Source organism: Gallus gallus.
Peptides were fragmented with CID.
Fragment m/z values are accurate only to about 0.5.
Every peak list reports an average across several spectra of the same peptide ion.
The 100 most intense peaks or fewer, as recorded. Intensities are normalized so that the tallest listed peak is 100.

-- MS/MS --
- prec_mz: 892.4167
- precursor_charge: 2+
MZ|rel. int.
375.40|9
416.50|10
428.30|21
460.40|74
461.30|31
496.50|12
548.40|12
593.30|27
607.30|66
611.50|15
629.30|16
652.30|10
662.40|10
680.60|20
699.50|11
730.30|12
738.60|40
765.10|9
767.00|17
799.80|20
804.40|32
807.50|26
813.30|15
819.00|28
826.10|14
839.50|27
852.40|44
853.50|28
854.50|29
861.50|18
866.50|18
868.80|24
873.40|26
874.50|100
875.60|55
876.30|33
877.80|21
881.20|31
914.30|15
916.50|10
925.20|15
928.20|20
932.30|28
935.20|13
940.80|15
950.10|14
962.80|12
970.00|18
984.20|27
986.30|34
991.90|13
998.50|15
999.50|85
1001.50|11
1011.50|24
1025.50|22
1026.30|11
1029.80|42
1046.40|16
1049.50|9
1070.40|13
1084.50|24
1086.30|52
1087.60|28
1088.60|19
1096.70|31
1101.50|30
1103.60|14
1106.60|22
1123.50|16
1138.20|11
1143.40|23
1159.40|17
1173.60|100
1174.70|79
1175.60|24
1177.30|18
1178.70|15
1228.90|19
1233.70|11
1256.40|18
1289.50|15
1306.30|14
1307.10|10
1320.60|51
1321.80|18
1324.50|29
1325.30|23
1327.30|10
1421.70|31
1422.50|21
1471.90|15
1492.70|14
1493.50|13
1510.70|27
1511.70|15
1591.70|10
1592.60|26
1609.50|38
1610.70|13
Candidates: {"ASGFTFSSFNMFWVR": "99%"}
Modified residues: none
Elemental formula: C85H114N20O21S
Bonds covered: 9 of 14
Residues whose order the peaks leave open: A1-F4, V14-R15
Fragment assignments: y3 = 460.40, y3 M+1 = 461.30, b6-H2O = 593.30, y4 = 607.30, y6 = 852.40, y6 M+1 = 853.50, b9-H2O = 914.30, b9 = 932.30, y7 = 999.50, b10 = 1046.40, b11-H2O = 1159.40, y9 = 1173.60, y9 M+1 = 1174.70, y10 = 1320.60, b12 = 1324.50, b12 M+1 = 1325.30, y11 = 1421.70, y11 M+1 = 1422.50, b13-H2O = 1492.70, b13-H2O M+1 = 1493.50, b13 = 1510.70, b13 M+1 = 1511.70, b14-H2O = 1591.70